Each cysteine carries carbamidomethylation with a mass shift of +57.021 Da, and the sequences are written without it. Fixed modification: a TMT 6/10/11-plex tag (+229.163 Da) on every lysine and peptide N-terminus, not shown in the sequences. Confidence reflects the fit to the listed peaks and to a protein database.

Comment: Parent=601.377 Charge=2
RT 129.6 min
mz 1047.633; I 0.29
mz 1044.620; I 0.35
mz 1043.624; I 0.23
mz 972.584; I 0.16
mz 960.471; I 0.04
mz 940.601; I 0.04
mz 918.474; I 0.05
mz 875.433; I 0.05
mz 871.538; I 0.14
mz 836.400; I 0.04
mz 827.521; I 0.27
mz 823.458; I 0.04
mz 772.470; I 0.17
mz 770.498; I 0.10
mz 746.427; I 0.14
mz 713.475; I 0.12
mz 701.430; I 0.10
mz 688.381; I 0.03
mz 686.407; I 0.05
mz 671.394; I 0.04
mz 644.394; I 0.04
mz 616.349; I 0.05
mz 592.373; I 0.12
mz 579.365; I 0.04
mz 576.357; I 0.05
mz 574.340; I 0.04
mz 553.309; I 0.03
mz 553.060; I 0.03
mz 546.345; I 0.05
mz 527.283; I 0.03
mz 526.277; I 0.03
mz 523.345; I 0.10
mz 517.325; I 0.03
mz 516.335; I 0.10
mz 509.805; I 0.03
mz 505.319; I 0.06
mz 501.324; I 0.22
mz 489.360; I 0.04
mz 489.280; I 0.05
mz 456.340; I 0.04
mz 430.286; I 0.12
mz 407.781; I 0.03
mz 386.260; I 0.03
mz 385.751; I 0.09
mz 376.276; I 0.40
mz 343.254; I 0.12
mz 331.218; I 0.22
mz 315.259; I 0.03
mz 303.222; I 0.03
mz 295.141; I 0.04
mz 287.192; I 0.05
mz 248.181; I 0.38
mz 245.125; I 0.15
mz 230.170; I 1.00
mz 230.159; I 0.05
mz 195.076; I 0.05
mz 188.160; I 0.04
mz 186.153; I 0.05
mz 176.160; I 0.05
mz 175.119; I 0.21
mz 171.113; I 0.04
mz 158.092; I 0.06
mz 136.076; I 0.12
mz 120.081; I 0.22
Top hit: TVAVIGGISR
Posterior probability: 99%
Modified residues: only the fixed ones
Elemental formula: C50[13C]4H97N14[15N]O15
Calculated mass: 1200.7393 Da
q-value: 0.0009
From protein: Probable ATP-dependent RNA helicase DDX23 (DDX23, Q9BUQ8)
Taxon: Homo sapiens
Observed mass: 1200.739 Da
Order taken from the database: V4-I5
Ion assignments: 175.119 y1, 489.280 y5, 701.430 y7, 772.470 y8, 871.538 y9, 331.218 b1, 430.286 b2, 501.324 b3, 713.475 b5, 770.498 b6, 827.521 b7, 940.601 b8, 158.092 y1-NH3, 245.125 y2-NH3, 303.222 a1, 592.373 precursor-H2O++, 230.170 cleaved tag

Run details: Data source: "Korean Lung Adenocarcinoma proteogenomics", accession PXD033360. The sample was taken from Homo sapiens. The sample: material: lung tissue; clinical group: never-smoker lung adenocarcinoma without EGFR or ALK alteration; extract: tryptic peptides, high-pH reversed-phase fraction, global proteome; fraction: 12. Protease: trypsin. Mass spectrometer Q Exactive, fragmentation HCD.